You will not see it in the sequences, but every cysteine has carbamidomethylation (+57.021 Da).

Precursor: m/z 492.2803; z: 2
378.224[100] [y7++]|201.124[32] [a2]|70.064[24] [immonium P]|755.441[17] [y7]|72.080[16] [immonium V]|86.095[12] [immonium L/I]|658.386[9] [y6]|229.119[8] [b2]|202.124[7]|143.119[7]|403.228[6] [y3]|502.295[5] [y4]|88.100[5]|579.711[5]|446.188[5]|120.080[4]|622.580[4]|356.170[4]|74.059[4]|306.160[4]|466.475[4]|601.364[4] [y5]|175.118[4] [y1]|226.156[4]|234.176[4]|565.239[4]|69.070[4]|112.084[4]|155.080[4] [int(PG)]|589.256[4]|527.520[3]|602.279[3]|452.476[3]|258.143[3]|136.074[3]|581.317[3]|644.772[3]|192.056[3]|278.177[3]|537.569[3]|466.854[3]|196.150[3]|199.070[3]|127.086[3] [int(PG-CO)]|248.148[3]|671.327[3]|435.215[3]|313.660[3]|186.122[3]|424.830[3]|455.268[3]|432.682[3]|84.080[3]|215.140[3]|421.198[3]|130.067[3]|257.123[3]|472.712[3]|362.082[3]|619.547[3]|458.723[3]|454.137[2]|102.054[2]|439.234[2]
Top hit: DIPGVVLDR
Certainty: 0.99
Modified residues: none
Chemical formula: C43H74N12O14
Explained intensity: 59%
Cleavages seen: 6 of 8
Organism: Haloferax mediterranei
Observed mass: 982.546 Da
Order taken from the database: D1-I2, L7-D8

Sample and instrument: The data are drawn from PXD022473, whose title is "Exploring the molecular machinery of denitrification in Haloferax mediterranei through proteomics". The material is from Haloferax mediterranei ATCC 33500. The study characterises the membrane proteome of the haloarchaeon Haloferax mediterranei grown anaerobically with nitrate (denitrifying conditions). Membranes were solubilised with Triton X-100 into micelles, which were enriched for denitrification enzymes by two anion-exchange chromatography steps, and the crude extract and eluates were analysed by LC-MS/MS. The sample: strain: R-4 (ATCC 33500); material: membrane fraction (detergent micelles); genotype: wild type; treatment: anaerobic with 50 mM nitrate (denitrifying); time: 6 days anaerobic incubation; medium: 20% salt water with 0.5% yeast extract; extract: Triton X-100 solubilised membrane proteins; method: reversed-phase peptide LC, positive ESI QTOF, Auto MS/MS. Protease: trypsin. The fragments were produced by CID.